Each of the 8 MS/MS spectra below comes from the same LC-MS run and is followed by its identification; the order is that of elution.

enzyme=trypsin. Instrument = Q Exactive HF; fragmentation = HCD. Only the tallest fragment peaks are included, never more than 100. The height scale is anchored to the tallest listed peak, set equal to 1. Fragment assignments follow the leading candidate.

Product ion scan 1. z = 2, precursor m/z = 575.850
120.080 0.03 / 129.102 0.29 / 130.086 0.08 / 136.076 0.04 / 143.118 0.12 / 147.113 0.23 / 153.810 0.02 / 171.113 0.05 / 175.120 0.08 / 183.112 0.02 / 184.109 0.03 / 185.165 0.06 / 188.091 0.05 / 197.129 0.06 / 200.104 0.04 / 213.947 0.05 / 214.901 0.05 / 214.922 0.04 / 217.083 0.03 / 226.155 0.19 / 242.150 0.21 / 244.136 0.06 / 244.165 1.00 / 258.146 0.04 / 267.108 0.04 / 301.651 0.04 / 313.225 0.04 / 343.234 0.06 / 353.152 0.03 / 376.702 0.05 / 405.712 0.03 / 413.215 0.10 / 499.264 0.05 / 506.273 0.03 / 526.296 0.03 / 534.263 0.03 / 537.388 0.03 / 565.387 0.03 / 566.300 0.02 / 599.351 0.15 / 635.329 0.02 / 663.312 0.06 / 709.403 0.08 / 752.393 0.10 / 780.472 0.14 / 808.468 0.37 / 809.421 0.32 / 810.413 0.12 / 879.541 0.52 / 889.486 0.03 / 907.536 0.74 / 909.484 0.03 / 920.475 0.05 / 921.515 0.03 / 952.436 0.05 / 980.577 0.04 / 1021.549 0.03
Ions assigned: 147.113 y1 +K; 244.165 y2 +P; 343.234 y3 +V; 171.113 b2 +AV; 499.264 b5 +GDR; 709.403 b7 +PL; 808.468 b8 +V; 907.536 b9 +V; 129.102 y1-H2O; 130.086 y1-NH3; 226.155 y2-H2O; 143.118 a2; 780.472 a8; 879.541 a9; 197.129 int(VP)
Sequence: AVGDRPLVVPK
Chance of being right: 95%
Competing matches: none found
Order not fixed by the main ion series: A1-V2, G3-R5, P6-L7

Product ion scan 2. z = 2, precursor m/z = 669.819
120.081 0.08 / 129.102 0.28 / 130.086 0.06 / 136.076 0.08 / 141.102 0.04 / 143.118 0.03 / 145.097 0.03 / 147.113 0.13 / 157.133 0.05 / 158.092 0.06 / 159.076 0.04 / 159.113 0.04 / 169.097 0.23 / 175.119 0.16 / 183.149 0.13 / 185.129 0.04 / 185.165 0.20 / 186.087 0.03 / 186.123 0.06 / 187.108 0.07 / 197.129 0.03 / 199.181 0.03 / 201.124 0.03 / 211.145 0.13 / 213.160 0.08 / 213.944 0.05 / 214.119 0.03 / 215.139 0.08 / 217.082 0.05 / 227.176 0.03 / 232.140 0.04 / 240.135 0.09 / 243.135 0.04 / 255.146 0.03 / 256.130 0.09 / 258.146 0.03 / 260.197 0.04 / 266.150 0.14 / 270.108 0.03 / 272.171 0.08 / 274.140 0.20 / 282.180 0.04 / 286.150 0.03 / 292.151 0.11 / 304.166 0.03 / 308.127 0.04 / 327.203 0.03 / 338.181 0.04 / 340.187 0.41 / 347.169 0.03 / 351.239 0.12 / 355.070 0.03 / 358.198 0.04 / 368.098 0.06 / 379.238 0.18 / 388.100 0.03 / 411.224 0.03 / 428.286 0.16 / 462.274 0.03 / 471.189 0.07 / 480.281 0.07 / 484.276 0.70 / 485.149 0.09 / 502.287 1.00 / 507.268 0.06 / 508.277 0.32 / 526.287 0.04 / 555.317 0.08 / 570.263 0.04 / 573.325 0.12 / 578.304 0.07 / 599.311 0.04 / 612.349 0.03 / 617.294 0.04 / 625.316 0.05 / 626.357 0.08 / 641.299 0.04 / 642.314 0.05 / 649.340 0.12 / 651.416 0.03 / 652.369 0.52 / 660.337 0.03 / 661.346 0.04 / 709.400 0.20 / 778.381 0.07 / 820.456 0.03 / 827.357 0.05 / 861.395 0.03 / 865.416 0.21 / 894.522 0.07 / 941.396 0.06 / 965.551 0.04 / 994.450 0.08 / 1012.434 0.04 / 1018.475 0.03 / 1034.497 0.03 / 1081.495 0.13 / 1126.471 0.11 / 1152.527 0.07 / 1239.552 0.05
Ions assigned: 175.119 y1 +R; 232.140 y2 +G; 507.268 y4 +QF; 578.304 y5 +A; 649.340 y6 +A; 778.381 y7 +E; 865.416 y8 +S; 994.450 y9 +E; 1081.495 y10 +S; 1152.527 y11 +A; 1239.552 y12 +S; 187.108 b2 +VS; 258.146 b3 +A; 158.092 y1-NH3; 169.097 b2-H2O; 240.135 b3-H2O; 159.113 a2; 120.081 imm F
Sequence: VSASESEAAQFGR
Chance of being right: 99%
Competing matches: none found
Order not fixed by the main ion series: Q10-F11

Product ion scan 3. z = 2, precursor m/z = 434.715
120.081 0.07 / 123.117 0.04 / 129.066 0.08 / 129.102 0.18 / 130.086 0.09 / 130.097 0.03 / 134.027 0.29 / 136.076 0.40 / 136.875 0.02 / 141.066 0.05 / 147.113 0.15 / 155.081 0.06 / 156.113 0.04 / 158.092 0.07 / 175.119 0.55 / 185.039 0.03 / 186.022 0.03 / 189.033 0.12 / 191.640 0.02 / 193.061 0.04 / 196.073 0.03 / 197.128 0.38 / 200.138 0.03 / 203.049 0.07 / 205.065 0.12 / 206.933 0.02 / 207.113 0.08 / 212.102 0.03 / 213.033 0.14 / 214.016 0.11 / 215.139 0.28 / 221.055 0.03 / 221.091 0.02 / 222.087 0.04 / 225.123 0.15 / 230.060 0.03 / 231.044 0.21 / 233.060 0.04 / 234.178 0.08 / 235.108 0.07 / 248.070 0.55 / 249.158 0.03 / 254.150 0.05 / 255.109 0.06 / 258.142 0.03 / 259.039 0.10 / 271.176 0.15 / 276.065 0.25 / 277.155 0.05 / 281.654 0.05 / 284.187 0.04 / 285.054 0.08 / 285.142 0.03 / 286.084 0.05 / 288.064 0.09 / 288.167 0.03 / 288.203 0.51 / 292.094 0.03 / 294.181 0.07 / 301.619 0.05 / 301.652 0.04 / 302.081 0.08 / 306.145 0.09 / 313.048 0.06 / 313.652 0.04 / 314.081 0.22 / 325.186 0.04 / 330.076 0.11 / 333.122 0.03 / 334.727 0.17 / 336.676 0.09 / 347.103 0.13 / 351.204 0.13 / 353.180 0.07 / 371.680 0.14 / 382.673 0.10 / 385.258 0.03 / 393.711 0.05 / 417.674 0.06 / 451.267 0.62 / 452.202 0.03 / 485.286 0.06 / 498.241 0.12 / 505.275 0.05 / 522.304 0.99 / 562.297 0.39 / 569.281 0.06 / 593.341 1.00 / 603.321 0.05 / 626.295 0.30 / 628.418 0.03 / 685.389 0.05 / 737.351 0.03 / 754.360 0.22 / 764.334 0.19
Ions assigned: 147.113 y1 +K; 294.181 y2 +F; 351.204 y3 +G; 498.241 y4 +M(+15.99); 569.281 y5 +A; 285.142 y5²⁺; 626.295 y6 +G; 313.652 y6²⁺; 129.102 y1-H2O; 130.086 y1-NH3; 277.155 y2-NH3; 505.275 y5-CH4SO; 562.297 y6-CH4SO; 281.654 y6-CH4SO²⁺; 225.123 b2-H2O; 353.180 b4-H2O; 215.139 a2; 120.081 imm F
Sequence: ELGAM(+15.99)GFK
Chance of being right: 90%
Competing matches: none found
Order not fixed by the main ion series: E1-L2

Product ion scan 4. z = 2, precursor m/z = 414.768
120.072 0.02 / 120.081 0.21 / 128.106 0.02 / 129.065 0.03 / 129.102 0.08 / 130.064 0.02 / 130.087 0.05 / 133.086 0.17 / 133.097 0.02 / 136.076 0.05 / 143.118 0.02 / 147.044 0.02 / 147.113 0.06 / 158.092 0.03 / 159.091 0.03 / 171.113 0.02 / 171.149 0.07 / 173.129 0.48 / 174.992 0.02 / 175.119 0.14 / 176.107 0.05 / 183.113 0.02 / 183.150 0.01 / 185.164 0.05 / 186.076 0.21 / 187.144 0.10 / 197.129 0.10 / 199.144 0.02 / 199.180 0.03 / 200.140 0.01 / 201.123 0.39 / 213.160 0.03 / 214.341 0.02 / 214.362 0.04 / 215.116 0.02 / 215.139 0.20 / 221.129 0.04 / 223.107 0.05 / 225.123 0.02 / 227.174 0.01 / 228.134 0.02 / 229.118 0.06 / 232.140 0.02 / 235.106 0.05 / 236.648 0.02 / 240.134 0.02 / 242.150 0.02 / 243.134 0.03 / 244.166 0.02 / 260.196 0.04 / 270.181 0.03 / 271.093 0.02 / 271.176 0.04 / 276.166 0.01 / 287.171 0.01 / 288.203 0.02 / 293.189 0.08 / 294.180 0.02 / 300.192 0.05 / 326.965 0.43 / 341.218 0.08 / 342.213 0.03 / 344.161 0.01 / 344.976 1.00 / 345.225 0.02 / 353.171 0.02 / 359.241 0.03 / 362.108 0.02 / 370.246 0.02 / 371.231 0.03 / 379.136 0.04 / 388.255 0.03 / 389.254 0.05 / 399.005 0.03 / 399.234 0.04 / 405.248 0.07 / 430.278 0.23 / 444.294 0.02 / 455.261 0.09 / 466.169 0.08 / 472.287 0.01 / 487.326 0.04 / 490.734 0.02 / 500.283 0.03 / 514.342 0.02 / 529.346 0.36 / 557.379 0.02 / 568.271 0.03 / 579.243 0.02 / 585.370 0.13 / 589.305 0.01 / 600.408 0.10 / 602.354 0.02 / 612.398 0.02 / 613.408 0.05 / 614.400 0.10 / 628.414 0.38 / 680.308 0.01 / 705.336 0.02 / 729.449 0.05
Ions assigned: 175.119 y1 +R; 288.203 y2 +I; 359.241 y3 +A; 430.278 y4 +A; 529.346 y5 +V; 628.414 y6 +V; 201.123 b2 +SL; 300.192 b3 +V; 158.092 y1-NH3; 271.176 y2-NH3; 342.213 y3-NH3; 183.113 b2-H2O; 173.129 a2; 242.150 int(VAA); 270.181 int(VVA); 341.218 int(VVAA)
Sequence: SLVVAAIR
Chance of being right: 90%
Competing matches: none found
Order not fixed by the main ion series: S1-L2

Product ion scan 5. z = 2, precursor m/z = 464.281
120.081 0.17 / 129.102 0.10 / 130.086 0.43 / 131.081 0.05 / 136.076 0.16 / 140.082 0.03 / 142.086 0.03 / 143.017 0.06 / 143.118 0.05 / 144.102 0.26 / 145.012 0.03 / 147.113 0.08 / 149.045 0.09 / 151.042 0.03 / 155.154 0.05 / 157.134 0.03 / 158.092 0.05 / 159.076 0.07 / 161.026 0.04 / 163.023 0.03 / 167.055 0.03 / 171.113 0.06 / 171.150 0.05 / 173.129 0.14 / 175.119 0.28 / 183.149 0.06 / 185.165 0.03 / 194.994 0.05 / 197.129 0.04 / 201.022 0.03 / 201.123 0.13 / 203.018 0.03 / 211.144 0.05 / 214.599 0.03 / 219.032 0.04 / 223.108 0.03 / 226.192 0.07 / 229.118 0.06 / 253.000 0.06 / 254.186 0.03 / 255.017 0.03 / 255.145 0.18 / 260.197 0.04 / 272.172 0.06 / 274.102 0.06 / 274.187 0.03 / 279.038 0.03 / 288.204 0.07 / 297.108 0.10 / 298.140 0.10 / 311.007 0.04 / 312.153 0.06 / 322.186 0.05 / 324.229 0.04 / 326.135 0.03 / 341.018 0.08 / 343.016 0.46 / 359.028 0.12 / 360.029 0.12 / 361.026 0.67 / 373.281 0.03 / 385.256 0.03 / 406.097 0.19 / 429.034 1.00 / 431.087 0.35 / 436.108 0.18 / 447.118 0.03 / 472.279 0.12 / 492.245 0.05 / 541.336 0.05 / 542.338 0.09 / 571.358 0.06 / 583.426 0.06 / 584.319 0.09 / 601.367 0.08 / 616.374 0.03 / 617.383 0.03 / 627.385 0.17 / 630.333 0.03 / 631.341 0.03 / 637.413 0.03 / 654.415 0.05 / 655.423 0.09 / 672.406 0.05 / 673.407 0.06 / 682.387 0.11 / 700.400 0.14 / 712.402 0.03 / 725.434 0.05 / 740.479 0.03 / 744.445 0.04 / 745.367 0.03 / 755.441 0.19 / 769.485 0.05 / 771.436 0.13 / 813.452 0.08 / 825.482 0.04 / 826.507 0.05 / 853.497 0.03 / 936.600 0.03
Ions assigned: 147.113 y1 +K; 260.197 y2 +L; 373.281 y3 +L; 583.426 y5 +PL; 769.485 y7 +DA; 826.507 y8 +G; 159.076 b2 +TG; 274.102 b3 +D; 129.102 y1-H2O; 130.086 y1-NH3; 131.081 a2
Sequence: TGDAPLLLK
Chance of being right: 90%
Competing matches: none found
Order not fixed by the main ion series: P5-L6

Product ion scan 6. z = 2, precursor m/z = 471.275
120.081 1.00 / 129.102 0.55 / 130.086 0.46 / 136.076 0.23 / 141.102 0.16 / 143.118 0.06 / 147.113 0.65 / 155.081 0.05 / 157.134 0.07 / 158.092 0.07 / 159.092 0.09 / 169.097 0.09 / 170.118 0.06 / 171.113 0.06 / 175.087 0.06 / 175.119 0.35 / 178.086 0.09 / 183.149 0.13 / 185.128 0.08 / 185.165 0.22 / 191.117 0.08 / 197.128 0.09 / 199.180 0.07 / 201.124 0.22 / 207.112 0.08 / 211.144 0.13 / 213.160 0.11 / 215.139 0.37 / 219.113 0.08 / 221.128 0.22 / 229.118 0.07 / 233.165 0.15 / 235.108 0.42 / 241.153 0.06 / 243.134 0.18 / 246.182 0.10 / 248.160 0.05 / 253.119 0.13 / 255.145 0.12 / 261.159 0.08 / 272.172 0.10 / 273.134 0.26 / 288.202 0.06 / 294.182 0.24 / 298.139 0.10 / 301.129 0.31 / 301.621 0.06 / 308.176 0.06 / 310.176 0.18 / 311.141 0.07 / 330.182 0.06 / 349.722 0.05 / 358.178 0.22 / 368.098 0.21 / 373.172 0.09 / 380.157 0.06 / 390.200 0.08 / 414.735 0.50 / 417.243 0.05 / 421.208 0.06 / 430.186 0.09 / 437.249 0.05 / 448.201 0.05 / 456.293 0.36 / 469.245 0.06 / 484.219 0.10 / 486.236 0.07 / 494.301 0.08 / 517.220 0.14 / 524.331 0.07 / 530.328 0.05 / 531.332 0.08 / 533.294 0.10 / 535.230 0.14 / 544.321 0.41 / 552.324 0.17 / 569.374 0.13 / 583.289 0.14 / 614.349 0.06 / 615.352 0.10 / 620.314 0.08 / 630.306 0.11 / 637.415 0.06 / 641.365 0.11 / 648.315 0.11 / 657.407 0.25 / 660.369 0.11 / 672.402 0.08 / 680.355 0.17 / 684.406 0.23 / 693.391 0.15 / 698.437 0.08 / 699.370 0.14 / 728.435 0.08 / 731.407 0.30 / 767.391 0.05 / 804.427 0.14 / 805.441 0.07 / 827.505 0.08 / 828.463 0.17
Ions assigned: 147.113 y1 +K; 246.182 y2 +V; 531.332 y4 +WV; 660.369 y5 +E; 731.407 y6 +A; 828.463 y7 +P; 414.735 y7²⁺; 211.144 b2 +LP; 129.102 y1-H2O; 130.086 y1-NH3; 183.149 a2; 159.092 imm W
Sequence: LPAEWVVK
Chance of being right: 90%
Competing matches: none found
Order not fixed by the main ion series: W5-V6
Apparently also in the isolation window: HYFSLFK [z=2] - 294.182 y2; 301.129 b2; 448.201 b3; 494.301 y4; 535.230 b4; 641.365 y5; 648.315 b5; 804.427 y6

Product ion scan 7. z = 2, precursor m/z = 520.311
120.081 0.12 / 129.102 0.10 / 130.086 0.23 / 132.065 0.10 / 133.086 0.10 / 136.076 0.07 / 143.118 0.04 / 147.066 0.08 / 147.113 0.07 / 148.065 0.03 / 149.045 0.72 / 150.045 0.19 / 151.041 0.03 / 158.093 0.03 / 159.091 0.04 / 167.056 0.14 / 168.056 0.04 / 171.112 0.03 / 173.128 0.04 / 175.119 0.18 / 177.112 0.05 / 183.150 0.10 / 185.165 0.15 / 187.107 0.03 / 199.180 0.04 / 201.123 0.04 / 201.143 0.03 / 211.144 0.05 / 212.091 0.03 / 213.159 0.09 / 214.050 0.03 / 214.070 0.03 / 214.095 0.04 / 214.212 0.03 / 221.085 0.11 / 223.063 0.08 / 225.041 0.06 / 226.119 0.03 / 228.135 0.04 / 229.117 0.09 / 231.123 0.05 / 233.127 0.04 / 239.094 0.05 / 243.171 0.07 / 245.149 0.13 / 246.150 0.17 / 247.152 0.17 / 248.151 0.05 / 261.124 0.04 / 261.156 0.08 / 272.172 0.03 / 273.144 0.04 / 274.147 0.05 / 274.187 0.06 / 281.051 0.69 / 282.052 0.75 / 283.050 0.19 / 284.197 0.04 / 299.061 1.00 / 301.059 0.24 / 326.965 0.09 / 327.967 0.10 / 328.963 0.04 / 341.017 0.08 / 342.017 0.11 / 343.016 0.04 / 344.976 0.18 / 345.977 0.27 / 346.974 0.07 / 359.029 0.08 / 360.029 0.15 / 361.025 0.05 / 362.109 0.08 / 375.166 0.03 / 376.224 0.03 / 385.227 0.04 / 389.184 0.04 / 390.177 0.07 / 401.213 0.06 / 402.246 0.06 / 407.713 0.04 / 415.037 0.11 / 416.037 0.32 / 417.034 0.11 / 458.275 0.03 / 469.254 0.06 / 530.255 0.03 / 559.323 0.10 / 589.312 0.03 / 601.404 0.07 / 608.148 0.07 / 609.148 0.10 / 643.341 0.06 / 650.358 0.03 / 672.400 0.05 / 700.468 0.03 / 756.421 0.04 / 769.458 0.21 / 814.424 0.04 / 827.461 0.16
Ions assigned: 175.119 y1 +R; 401.213 y3 +PE; 530.255 y4 +E; 643.341 y5 +L; 756.421 y6 +L; 827.461 y7 +A; 213.159 b2 +LV; 284.197 b3 +A; 158.093 y1-NH3; 185.165 a2
Sequence: LVALLEPER
Chance of being right: 85%
Competing matches: none found
Order not fixed by the main ion series: L1-V2, P7-E8

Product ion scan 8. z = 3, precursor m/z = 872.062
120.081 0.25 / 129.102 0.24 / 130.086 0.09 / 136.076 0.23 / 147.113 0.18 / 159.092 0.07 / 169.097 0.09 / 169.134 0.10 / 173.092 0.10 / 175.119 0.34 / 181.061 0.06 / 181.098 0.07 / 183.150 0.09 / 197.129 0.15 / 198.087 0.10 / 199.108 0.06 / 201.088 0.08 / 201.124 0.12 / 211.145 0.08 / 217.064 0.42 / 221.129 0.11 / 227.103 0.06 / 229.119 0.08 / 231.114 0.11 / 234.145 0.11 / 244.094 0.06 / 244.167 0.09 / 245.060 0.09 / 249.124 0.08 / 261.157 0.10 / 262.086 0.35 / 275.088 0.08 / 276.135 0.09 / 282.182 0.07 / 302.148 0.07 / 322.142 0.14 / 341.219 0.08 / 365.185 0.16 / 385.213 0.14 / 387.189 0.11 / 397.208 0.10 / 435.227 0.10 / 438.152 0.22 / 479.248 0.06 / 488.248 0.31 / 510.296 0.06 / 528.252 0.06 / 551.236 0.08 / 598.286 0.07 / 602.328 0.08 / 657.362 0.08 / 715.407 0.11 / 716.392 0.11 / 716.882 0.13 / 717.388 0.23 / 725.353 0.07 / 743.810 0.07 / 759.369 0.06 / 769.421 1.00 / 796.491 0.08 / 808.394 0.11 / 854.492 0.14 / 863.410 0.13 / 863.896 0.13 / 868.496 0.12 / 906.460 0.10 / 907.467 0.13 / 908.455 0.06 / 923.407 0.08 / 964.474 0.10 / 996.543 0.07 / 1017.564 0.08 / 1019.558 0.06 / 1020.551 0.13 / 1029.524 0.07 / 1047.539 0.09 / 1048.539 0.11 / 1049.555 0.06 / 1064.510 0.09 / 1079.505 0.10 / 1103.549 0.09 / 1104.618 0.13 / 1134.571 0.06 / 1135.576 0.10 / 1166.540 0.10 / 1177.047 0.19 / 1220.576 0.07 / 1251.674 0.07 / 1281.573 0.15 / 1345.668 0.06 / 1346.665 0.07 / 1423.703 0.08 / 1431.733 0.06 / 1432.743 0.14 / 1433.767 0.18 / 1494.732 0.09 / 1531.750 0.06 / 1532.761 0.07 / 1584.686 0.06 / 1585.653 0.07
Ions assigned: 175.119 y1 +R; 488.248 y4 +PTD; 769.421 y7 +PAL; 385.213 y7²⁺; 868.496 y8 +V; 996.543 y9 +Q; 1345.668 y12 +DSF; 1531.750 y13 +W; 1177.047 y21²⁺; 262.086 b2 +M(+15.99)N; 198.087 b2-CH4SO; 245.060 b2-NH3; 244.094 int(GEG); 282.182 int(PAL); 120.081 imm F; 159.092 imm W; 1346.665 y12 13C; 1532.761 y13 13C
Sequence: M(+15.99)NPESGEGQHWDSFQVPALPTDR
Chance of being right: 90%
Competing matches: none found
Order not fixed by the main ion series: M1-N2, P3-H10, D12-F14, P17-L19, P20-D22